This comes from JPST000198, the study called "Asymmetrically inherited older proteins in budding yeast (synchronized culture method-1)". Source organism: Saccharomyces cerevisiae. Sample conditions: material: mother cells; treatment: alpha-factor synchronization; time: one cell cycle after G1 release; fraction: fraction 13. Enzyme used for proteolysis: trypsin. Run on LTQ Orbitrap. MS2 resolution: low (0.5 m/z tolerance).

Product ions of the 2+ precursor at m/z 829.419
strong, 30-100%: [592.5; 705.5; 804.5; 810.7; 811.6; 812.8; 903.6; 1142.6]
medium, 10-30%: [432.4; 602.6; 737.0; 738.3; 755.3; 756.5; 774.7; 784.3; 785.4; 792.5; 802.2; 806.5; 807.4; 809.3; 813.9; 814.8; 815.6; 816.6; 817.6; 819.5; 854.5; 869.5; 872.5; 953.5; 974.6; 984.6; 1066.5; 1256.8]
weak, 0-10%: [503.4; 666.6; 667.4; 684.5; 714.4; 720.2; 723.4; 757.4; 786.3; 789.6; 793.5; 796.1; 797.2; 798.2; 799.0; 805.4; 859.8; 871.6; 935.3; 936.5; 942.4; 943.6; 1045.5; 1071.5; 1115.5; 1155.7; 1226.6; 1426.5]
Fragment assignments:
ion	m/z
y4	432.4
y5	592.5
b7 or y13-H2O^2	684.5
y6	705.5
y14^2	737.0
b8-NH3	738.3
b8	755.3
y7	804.5
y7 iso1	805.4
b9	854.5
y8	903.6
b10-NH3	936.5
b10	953.5
y9	974.6
b11	1066.5
y11	1142.6
b12	1226.6
y12	1256.8
Likeliest peptide: GQSENPAAVVLC(cam)TVGR
Probability correct: 99%
Close rivals: none close
Elemental formula: C68H116N22O24S
Cleavages seen: 9 of 15
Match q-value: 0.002
Protein: Biotin--protein ligase (BPL1, P48445)
Species: Saccharomyces cerevisiae
Precursor neutral mass: 1656.823 Da
Order taken from the database: G1-Q2, S3-E4, P6-A7, T13-R16